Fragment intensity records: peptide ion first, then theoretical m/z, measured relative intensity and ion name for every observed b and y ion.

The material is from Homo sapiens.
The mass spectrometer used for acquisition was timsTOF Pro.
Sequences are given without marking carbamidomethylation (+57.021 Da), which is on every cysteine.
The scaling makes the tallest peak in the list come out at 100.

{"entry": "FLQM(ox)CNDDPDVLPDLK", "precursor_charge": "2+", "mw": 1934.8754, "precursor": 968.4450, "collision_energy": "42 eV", "peaks": [[260.197, 31, "y2"], [389.218, 34, "b3"], [472.277, 49, "y4"], [536.254, 33, "b4"], [585.361, 100, "y5"], [684.429, 13, "y6"], [696.284, 12, "b5"], [810.327, 9, "b6"], [896.509, 16, "y8"], [925.354, 41, "b7"], [1011.536, 19, "y9"], [1040.381, 26, "b8"], [1126.563, 12, "y10"], [1240.606, 11, "y11"], [1351.529, 15, "b11"], [1400.636, 9, "y12"], [1464.613, 14, "b12"]]}

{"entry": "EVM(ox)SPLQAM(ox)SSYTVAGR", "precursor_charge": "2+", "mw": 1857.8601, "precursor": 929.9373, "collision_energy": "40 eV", "peaks": [[303.178, 80, "y3"], [376.154, 46, "b3"], [402.246, 46, "y4"], [463.186, 30, "b4"], [503.294, 64, "y5"], [666.357, 14, "y6"], [673.323, 69, "b6"], [753.389, 34, "y7"], [801.381, 35, "b7"], [840.421, 43, "y8"], [987.456, 100, "y9"], [1058.494, 97, "y10"], [1299.636, 16, "y12"], [1483.721, 31, "y14"]]}

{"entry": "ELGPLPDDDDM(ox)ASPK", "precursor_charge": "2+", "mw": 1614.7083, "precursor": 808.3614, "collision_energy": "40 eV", "peaks": [[243.134, 25, "b2"], [244.166, 27, "y2"], [300.155, 23, "b3"], [331.198, 35, "y3"], [397.208, 32, "b4"], [402.235, 23, "y4"], [510.292, 28, "b5"], [549.270, 27, "y5"], [664.297, 16, "y6"], [722.372, 14, "b7"], [779.324, 26, "y7"], [894.351, 20, "y8"], [952.426, 20, "b9"], [1009.378, 24, "y9"], [1106.431, 100, "y10"], [1219.515, 13, "y11"], [1316.568, 10, "y12"], [1373.589, 26, "y13"]]}

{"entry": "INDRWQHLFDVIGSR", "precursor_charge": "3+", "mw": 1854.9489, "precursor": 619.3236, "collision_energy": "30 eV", "peaks": [[319.172, 34, "y3"], [343.174, 29, "b5^2+"], [432.257, 100, "y4"], [475.733, 59, "b7^2+"], [499.262, 9, "b4"], [522.285, 24, "y9^2+"], [531.325, 78, "y5"], [532.275, 51, "b8^2+"], [605.809, 24, "b9^2+"], [646.352, 28, "y6"], [663.323, 39, "b10^2+"], [685.342, 41, "b5"], [712.857, 16, "b11^2+"], [793.420, 47, "y7"], [797.910, 21, "b13^2+"], [813.400, 40, "b6"], [814.918, 16, "y13^2+"], [871.940, 23, "y14^2+"], [906.504, 27, "y8"], [950.459, 33, "b7"], [1043.563, 11, "y9"]]}

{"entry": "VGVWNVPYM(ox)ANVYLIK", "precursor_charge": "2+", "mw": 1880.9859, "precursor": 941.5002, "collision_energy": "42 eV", "peaks": [[260.197, 62, "y2"], [536.344, 72, "y4"], [556.288, 100, "b5"], [655.356, 80, "b6"], [749.456, 31, "y6"], [752.409, 61, "b7"], [967.528, 16, "y8"], [1130.591, 28, "y9"], [1227.644, 77, "y10"]]}

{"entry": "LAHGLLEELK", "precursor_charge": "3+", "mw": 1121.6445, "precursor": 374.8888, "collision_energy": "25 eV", "peaks": [[260.197, 44, "y2"], [322.187, 72, "b3"], [379.209, 100, "b4"], [389.239, 28, "y3"], [469.769, 38, "y8^2+"], [492.293, 25, "b5"], [518.282, 38, "y4"], [605.377, 36, "b6"], [631.366, 31, "y5"], [801.472, 35, "y7"]]}

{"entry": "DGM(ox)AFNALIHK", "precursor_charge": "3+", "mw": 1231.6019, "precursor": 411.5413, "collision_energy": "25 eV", "peaks": [[284.172, 64, "y2"], [291.192, 33, "y5^2+"], [320.091, 30, "b3"], [391.128, 41, "b4"], [397.256, 100, "y3"], [510.340, 47, "y4"], [538.197, 29, "b5"], [581.377, 27, "y5"], [652.240, 15, "b6"], [695.420, 21, "y6"], [723.277, 16, "b7"], [842.488, 42, "y7"]]}

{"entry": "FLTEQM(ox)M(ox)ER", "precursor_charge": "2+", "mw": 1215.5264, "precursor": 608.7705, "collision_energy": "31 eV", "peaks": [[261.160, 40, "b2"], [304.162, 93, "y2"], [362.207, 63, "b3"], [451.197, 59, "y3"], [491.250, 38, "b4"], [598.232, 100, "y4"], [619.309, 71, "b5"], [726.291, 65, "y5"], [855.333, 87, "y6"], [956.381, 91, "y7"], [1069.465, 28, "y8"]]}

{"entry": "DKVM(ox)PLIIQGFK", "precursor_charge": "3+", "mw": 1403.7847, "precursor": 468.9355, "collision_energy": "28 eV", "peaks": [[245.620, 41, "b4^2+"], [294.147, 91, "b5^2+"], [294.181, 44, "y2"], [343.198, 38, "b3"], [351.203, 64, "y3"], [353.218, 7, "y6^2+"], [479.261, 44, "y4"], [490.233, 100, "b4"], [587.286, 60, "b5"], [592.345, 91, "y5"], [700.370, 58, "b6"], [705.429, 75, "y6"], [813.454, 20, "b7"], [818.513, 28, "y7"], [915.566, 20, "y8"]]}

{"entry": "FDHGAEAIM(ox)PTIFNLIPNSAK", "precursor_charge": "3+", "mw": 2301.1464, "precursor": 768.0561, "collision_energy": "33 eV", "peaks": [[400.162, 24, "b3"], [419.225, 21, "y4"], [421.196, 23, "b8^2+"], [457.183, 16, "b4"], [494.713, 26, "b9^2+"], [502.282, 37, "y9^2+"], [516.278, 100, "y5"], [528.220, 30, "b5"], [593.763, 29, "b11^2+"], [629.362, 50, "y6"], [650.306, 36, "b12^2+"], [657.263, 10, "b6"], [657.874, 48, "y12^2+"], [723.840, 22, "b13^2+"], [728.300, 43, "b7"], [731.392, 29, "y13^2+"], [742.446, 30, "y7"], [780.861, 31, "b14^2+"], [837.403, 21, "b15^2+"], [841.384, 32, "b8"], [856.489, 27, "y8"], [893.945, 27, "b16^2+"], [988.419, 51, "b9"], [999.493, 18, "b18^2+"], [1003.557, 19, "y9"], [1116.641, 13, "y10"], [1186.520, 4, "b11"], [1299.604, 5, "b12"], [1314.742, 5, "y12"]]}

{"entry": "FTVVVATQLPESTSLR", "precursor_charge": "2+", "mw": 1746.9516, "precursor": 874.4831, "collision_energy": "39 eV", "peaks": [[249.123, 11, "b2"], [348.192, 54, "b3"], [375.235, 19, "y3"], [447.260, 67, "b4"], [476.283, 17, "y4"], [546.329, 26, "b5"], [563.315, 14, "y5"], [617.366, 21, "b6"], [692.357, 8, "y6"], [718.413, 41, "b7"], [789.410, 100, "y7"], [846.472, 13, "b8"], [902.494, 35, "y8"], [959.556, 18, "b9"], [1030.553, 19, "y9"], [1131.600, 25, "y10"], [1185.651, 9, "b11"], [1202.638, 38, "y11"], [1301.706, 13, "y12"], [1373.731, 7, "b13"], [1400.774, 9, "y13"], [1499.843, 25, "y14"]]}

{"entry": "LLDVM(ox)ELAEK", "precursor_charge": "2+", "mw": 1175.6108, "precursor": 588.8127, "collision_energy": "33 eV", "peaks": [[227.175, 46, "b2"], [276.155, 36, "y2"], [342.202, 98, "b3"], [347.193, 35, "y3"], [460.277, 16, "y4"], [588.306, 25, "b5"], [589.319, 36, "y5"], [736.355, 72, "y6"], [835.423, 26, "y7"], [901.470, 42, "b8"], [950.450, 100, "y8"], [1063.534, 29, "y9"]]}

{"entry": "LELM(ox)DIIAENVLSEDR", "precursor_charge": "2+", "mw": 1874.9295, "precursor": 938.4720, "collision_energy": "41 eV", "peaks": [[243.134, 38, "b2"], [290.146, 74, "y2"], [356.218, 69, "b3"], [419.188, 30, "y3"], [503.253, 18, "b4"], [506.221, 52, "y4"], [618.280, 22, "b5"], [619.305, 46, "y5"], [718.373, 50, "y6"], [731.364, 50, "b6"], [832.416, 31, "y7"], [844.448, 63, "b7"], [915.486, 47, "b8"], [961.458, 49, "y8"], [1032.496, 100, "y9"], [1044.528, 43, "b9"], [1145.580, 38, "y10"], [1257.640, 24, "b11"], [1258.664, 28, "y11"], [1373.691, 33, "y12"]]}

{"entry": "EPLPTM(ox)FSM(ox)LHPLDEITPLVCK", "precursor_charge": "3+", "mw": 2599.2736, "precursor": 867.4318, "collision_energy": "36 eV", "peaks": [[307.143, 71, "y2"], [340.187, 56, "b3"], [406.212, 42, "y3"], [616.349, 100, "y5"], [642.847, 50, "y11^2+"], [658.804, 56, "b11^2+"], [685.323, 37, "b6"], [707.331, 63, "b12^2+"], [711.376, 46, "y12^2+"], [717.396, 36, "y6"], [767.919, 52, "y13^2+"], [832.391, 8, "b7"], [841.436, 40, "y14^2+"], [884.952, 51, "y15^2+"], [958.486, 51, "y16^2+"], [1032.004, 44, "y17^2+"], [1074.550, 44, "y9"], [1082.528, 37, "y18^2+"], [1131.054, 84, "y19^2+"], [1187.596, 28, "y20^2+"], [1284.687, 17, "y11"]]}